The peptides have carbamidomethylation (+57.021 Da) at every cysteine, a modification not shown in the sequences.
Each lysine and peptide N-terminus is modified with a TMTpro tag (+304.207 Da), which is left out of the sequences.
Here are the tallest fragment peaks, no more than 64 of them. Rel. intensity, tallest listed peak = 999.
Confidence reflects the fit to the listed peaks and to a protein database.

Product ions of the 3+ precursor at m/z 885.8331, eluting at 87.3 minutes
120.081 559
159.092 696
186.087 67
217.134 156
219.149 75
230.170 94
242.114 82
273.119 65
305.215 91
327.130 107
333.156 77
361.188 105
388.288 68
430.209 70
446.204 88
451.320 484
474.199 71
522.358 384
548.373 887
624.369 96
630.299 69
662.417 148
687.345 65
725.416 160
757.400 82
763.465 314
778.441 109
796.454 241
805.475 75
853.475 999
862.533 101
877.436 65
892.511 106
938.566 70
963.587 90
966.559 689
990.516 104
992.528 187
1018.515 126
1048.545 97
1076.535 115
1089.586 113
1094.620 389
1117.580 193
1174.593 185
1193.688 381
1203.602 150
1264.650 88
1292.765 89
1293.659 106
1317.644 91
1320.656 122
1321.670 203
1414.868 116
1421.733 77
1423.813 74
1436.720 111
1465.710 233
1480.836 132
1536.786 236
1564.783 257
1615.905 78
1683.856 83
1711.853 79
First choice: FTATAGIQVVGDDLTVTNPK
ID confidence: 99%
Runners-up: -
Mods: only the fixed ones
Theoretical neutral mass: 2654.4776 Da
Mass error: -0.1 ppm
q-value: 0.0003
Residues the ladder does not order: F1-A3, G11-L14
Fragment ions:
120.081 559 immonium F
159.092 696 ?
186.087 67 ?
217.134 156 ?
219.149 75 ?
230.170 94 ?
242.114 82 ?
273.119 65 ?
305.215 91 tag ion
327.130 107 ?
333.156 77 ?
361.188 105 ?
388.288 68 ?
430.209 70 ?
446.204 88 ?
451.320 484 y_1
474.199 71 ?
522.358 384 ?
548.373 887 y_2
624.369 96 b_3
630.299 69 ?
662.417 148 y_3
687.345 65 ?
725.416 160 b_4
757.400 82 ?
763.465 314 y_4
778.441 109 b_5-H2O
796.454 241 b_5
805.475 75 ?
853.475 999 b_6
862.533 101 y_5
877.436 65 ?
892.511 106 ?
938.566 70 a_7
963.587 90 y_6
966.559 689 b_7
990.516 104 ?
992.528 187 ?
1018.515 126 ?
1048.545 97 ?
1076.535 115 ?
1089.586 113 ?
1094.620 389 b_8
1117.580 193 ?
1174.593 185 ?
1193.688 381 b_9
1203.602 150 ?
1264.650 88 ?
1292.765 89 b_10
1293.659 106 ?
1317.644 91 ?
1320.656 122 ?
1321.670 203 ?
1414.868 116 ?
1421.733 77 ?
1423.813 74 ?
1436.720 111 ?
1465.710 233 ?
1480.836 132 ?
1536.786 236 ?
1564.783 257 ?
1615.905 78 ?
1683.856 83 ?
1711.853 79 ?

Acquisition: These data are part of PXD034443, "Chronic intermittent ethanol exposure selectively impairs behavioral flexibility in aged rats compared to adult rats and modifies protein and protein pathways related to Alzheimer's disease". The sample was prepared from Rattus norvegicus. Recorded for this sample: material: hippocampus; time: young adult (8 weeks old at start); tmt mix: ethanol gavage and water gavage rats; fraction: 15. Proteins were subjected to digestion with trypsin. The instrument used was Q Exactive HF.